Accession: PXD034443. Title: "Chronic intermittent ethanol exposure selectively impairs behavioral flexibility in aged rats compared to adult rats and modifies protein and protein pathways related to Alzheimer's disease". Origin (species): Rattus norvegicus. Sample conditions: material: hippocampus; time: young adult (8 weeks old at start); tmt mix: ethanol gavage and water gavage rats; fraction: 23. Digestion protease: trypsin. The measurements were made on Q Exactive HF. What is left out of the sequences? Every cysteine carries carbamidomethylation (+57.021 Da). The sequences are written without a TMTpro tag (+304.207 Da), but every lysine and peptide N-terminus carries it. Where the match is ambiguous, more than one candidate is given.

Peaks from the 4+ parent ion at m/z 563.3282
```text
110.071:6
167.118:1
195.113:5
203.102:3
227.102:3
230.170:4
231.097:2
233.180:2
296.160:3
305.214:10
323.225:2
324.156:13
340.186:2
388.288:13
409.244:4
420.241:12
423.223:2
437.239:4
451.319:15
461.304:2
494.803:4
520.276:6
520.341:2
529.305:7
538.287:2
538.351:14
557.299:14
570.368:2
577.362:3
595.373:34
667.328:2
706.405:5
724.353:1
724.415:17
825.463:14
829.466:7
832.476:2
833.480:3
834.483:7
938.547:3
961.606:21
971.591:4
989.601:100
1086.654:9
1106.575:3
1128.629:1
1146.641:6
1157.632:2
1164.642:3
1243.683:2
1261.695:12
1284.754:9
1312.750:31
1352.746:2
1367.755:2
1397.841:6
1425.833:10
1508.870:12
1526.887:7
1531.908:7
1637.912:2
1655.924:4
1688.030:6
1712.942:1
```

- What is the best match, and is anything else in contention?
  DHKPPELTEGSK
Match confidence: 99%

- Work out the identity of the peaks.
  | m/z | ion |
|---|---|
| 110.07 | immonium H |
| 167.12 | int(PP-CO) |
| 195.11 | int(PP) |
| 203.10 | int(TE-CO) |
| 227.10 | int(PE) |
| 231.10 | int(TE) |
| 305.21 | intact tag |
| 324.16 | int(PPE) |
| 340.19 | int(PEL) |
| 420.24 | b1 |
| 437.24 | int(PPEL) |
| 451.32 | y1 |
| 520.34 | y2-H2O |
| 529.31 | a2 |
| 538.29 | int(PPELT) |
| 538.35 | y2 |
| 557.30 | b2 |
| 570.37 | int(HK) |
| 577.36 | y3-H2O |
| 595.37 | y3 |
| 667.33 | int(PPELTE) |
| 706.41 | y4-H2O |
| 724.42 | y4 |
| 825.46 | y5 |
| 938.55 | y6 |
| 961.61 | a3 |
| 971.59 | b3-H2O |
| 989.60 | b3 |
| 1086.65 | b4 |
| 1146.64 | y8-H2O |
| 1164.64 | y8 |
| 1243.68 | y9-H2O |
| 1261.70 | y9 |
| 1284.75 | a6 |
| 1312.75 | b6 |
| 1397.84 | a7 |
| 1425.83 | b7 |
| 1508.87 | b8-H2O |
| 1526.89 | b8 |
| 1637.91 | b9-H2O |
| 1655.92 | b9 |
| 1712.94 | b10 |

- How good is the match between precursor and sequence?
  Against the calculated m/z of 563.3282, the error is 0.0 ppm.

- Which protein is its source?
  WASH complex subunit 2 (Washc2, Q80X08), residues 903 to 914; number of other genes with the same peptide: 2.